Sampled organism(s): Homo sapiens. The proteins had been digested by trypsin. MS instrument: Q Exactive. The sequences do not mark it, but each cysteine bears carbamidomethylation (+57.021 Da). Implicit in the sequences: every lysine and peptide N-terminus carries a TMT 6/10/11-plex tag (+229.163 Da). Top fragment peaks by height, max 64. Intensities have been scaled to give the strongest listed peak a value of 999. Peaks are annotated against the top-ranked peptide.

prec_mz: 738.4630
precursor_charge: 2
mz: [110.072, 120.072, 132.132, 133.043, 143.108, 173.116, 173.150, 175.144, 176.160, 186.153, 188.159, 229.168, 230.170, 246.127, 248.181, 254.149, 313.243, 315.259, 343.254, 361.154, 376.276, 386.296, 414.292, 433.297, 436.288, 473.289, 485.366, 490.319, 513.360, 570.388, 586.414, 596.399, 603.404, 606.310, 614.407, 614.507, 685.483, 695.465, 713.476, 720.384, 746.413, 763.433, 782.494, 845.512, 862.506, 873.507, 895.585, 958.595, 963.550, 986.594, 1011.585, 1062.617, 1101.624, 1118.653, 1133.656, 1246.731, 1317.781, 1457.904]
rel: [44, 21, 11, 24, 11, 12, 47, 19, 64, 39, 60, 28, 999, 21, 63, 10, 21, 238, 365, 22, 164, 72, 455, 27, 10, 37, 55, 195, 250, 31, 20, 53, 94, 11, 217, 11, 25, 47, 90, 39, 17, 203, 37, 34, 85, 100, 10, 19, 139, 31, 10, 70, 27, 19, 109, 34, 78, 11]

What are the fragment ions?
m/z 376.276: y1 +K
m/z 490.319: y2 +N
m/z 603.404: y3 +I
m/z 763.433: y4 +C
m/z 862.506: y5 +V
m/z 963.550: y6 +T
m/z 1062.617: y7 +V
m/z 1133.656: y8 +A
m/z 343.254: b1 +L
m/z 414.292: b2 +A
m/z 513.360: b3 +V
m/z 614.407: b4 +T
m/z 713.476: b5 +V
m/z 873.507: b6 +C
m/z 986.594: b7 +I
m/z 473.289: y2-NH3
m/z 746.413: y4-NH3
m/z 596.399: b4-H2O
m/z 695.465: b5-H2O
m/z 315.259: a1
m/z 386.296: a2
m/z 485.366: a3
m/z 586.414: a4
m/z 685.483: a5
m/z 845.512: a6
m/z 958.595: a7
m/z 361.154: int(TVC)
m/z 133.043: imm C(cam)
m/z 230.170: intact tag

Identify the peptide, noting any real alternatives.
* LAVTVCINK, good, 90%

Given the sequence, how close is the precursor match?
From the calculated m/z, 738.4546, an error of +11.3 ppm follows.

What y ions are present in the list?
y1, y2, y3, y4, y5, y6, y7 and y8.

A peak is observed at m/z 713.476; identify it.
m/z 713.476 is assigned as b5, that is, the first 5 residues (LAVTV), charge 1+.